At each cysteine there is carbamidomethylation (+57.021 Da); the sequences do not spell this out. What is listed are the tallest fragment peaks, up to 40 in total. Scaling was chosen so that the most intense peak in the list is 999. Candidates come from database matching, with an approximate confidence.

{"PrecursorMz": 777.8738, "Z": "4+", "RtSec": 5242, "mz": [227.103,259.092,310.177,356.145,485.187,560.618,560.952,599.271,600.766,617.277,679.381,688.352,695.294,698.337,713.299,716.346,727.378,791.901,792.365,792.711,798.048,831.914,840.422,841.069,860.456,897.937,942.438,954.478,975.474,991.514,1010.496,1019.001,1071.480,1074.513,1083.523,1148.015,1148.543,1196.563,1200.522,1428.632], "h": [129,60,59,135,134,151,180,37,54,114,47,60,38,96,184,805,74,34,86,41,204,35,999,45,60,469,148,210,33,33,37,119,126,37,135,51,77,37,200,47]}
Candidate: KTEEEVPEEELDPEERDNFLQQLYK at M+1
Match probability: 90%
Alternatives: -
Calculated monoisotopic mass: 3106.4619 Da; Explained intensity: 92%; Bond coverage: 11 of 24; Measured neutral mass: 3107.466 Da (M+1 peak); Order not fixed by the main ion series: K1-E5, P7-E8, E15-L20, Q21-L23, Y24-K25
Ion assignments:
| m/z | ion |
|---|---|
| 310.177 | y(2) |
| 679.381 | y(5) |
| 727.378 | y(11)^2 |
| 791.901 | y(12)^2 |
| 840.422 | y(13)^2 |
| 560.618 | y(13)^3 |
| 897.937 | y(14)^2 |
| 954.478 | y(15)^2 |
| 1019.001 | y(16)^2 |
| 1083.523 | y(17)^2 |
| 1196.563 | y(19)^2 |
| 798.048 | y(19)^3 |
| 617.277 | b(5) |
| 716.346 | b(6) |
| 942.438 | b(8) |
| 1071.480 | b(9) |
| 1200.522 | b(10) |
| 600.766 | b(10)^2 |
| 1428.632 | b(12) |
| 831.914 | y(13)-NH3^2 |
| 1010.496 | y(16)-NH3^2 |
| 1074.513 | y(17)-H2O^2 |
| 599.271 | b(5)-H2O |
| 698.337 | b(6)-H2O |
| 688.352 | a(6) |
| 227.103 | int PE |
| 259.092 | int EE |
| 356.145 | int PEE |
| 485.187 | int PEEE |
| 713.299 | int PEEELD |
| 560.952 | y(13)^3 isotope |

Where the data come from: The sample under study is from Homo sapiens. Protease for the digest: trypsin. Which fragmentation method? HCD.